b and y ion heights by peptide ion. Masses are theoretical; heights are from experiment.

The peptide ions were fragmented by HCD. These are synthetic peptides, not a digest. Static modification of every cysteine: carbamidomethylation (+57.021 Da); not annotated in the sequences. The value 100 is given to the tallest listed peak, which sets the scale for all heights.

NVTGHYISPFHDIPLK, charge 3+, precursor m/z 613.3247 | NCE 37
147.113 <79> (y1),
214.119 <41> (b2),
260.197 <23> (y2),
357.250 <100> (y3),
361.713 <13> (y6++),
470.334 <29> (y4),
509.247 <18> (b5),
585.361 <17> (y5),
627.307 <12> (b11++),
672.310 <15> (b6),
684.820 <40> (b12++),
722.420 <29> (y6),
741.362 <10> (b13++),
785.394 <16> (b7),
812.928 <10> (y14++),
872.426 <9> (b8),
966.541 <18> (y8),
1053.573 <26> (y9),
1116.547 <10> (b10),
1166.657 <21> (y10),
1329.720 <16> (y11)

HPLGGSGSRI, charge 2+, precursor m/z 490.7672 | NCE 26
235.119 <65> (b2),
348.203 <5> (b3),
422.238 <100> (y9++),
425.220 <26> (b9++),
519.289 <1> (y5),
576.310 <4> (y6),
633.331 <49> (y7),
746.416 <74> (y8),
843.468 <49> (y9)

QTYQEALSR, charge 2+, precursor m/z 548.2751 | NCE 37
175.119 <32> (y1),
230.114 <14> (b2),
262.151 <32> (y2),
375.235 <29> (y3),
393.177 <9> (b3),
446.272 <84> (y4),
575.315 <96> (y5),
703.373 <74> (y6),
866.437 <100> (y7),
967.484 <23> (y8)

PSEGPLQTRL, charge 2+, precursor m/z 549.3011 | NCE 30
132.102 <48> (y1),
185.092 <74> (b2),
288.203 <11> (y2),
314.135 <39> (b3),
364.227 <14> (y6++),
371.156 <32> (b4),
389.251 <37> (y3),
392.737 <7> (y7++),
468.209 <3> (b5),
483.754 <29> (b9++),
500.775 <14> (y9++),
517.309 <22> (y4),
581.293 <4> (b6),
630.393 <8> (y5),
709.352 <9> (b7),
727.446 <67> (y6),
784.468 <98> (y7),
810.399 <3> (b8),
913.510 <83> (y8),
1000.542 <100> (y9)